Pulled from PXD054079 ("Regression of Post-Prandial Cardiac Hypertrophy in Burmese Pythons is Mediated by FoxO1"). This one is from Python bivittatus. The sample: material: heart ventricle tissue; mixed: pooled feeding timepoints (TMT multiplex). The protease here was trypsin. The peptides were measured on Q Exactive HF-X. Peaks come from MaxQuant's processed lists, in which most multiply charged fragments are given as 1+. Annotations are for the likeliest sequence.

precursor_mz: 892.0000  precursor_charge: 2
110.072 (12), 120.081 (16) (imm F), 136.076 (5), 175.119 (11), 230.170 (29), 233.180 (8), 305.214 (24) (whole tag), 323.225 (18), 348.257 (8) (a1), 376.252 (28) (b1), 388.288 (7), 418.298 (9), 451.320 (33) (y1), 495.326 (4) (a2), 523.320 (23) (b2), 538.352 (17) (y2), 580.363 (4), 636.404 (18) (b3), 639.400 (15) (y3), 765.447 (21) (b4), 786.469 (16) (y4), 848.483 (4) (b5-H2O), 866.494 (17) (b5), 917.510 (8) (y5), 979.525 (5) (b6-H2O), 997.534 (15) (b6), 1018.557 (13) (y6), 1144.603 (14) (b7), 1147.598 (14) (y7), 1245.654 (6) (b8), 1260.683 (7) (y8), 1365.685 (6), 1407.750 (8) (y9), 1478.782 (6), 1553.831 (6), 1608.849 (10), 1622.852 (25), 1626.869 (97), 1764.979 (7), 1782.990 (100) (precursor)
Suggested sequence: [TMTpro]-AFIETMFTSK[TMTpro]
Posterior probability: 99%
Formula: C70[13C]14H133N13[15N]4O22S | Monoisotopic mass: 1781.9883 Da | Share of listed intensity explained: 63% | Cleavages seen: 9 of 9 | Protein: Xaa-Pro aminopeptidase 3 (XPNPEP3, A0A9F2R6J9) | Residues: 261-270 | Taxon: Python bivittatus | Stretches of unproven order: none